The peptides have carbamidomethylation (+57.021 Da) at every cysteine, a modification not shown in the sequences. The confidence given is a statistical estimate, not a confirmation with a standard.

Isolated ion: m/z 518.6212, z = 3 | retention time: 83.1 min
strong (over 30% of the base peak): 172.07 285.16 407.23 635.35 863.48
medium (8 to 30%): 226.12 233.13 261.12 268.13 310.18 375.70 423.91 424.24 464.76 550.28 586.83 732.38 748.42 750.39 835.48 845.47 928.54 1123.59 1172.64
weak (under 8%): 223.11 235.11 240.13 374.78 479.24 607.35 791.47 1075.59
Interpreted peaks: b2 (172.07), internal PY-CO (233.13), internal PY (261.12), b3-NH3 (268.13), b3 (285.16), y2 (310.18), y3 (407.23), y11+++ (423.91), y11+++ isotope (424.24), y8++ (464.76), internal PPFH (479.24), internal PPFHA (550.28), y10++ (586.83), y5 (607.35), y11++ (635.35), y7 (791.47), y8 (928.54), y9 (1075.59), y10 (1172.64)
Candidate peptides:
- NGLPPFHALSIPYK	0.99
Chemical formula: C75H112N18O18
Theoretical neutral mass: 1552.8402 Da
Precursor mass error: +1.0 ppm
Bond coverage: 9 of 13
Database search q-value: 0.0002
Protein: Serpin domain-containing protein (RvY_04665-1, A0A1D1V2B4)
Residues: 227-240
Stretches of unproven order: N1-G2, A8-L9, S10-I11, Y13-K14

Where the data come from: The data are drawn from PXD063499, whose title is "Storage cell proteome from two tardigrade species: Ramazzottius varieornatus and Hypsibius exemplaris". The study covers Ramazzottius varieornatus and Hypsibius exemplaris. The peptides result from digestion with trypsin. Data were collected with HCD fragmentation on Orbitrap Exploris 480.